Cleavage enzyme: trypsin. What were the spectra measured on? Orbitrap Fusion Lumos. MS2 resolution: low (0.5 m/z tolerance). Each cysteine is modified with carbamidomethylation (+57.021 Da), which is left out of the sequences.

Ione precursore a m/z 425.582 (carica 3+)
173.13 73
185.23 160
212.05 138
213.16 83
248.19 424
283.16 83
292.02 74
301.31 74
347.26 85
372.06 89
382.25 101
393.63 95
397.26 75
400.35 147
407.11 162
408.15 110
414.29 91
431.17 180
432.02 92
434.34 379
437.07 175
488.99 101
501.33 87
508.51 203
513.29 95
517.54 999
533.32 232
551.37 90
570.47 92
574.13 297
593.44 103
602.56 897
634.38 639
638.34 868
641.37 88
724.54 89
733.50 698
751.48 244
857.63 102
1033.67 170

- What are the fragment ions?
  y2 +TK 248.19 | y3 +V 347.26 | y4 +S 434.34 | y5 +V 533.32 | y6 +T 634.38 | y7 +V 733.50 | y8^2 +K 431.17 | y9^2 +D 488.99 | y10 +G 1033.67 | y10^2 517.54 | y11^2 +I 574.13 | y12^2 +G 602.56 | b5 414.29 | b7 +KV 641.37 | b8^2 +T 372.06 | y10-H2O^2 508.51 | y12-H2O^2 593.44 | b5-NH3 397.26

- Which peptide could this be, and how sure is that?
  AGIGDKVTVSVTK
ID confidence: high

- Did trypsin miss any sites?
  1, namely after K6.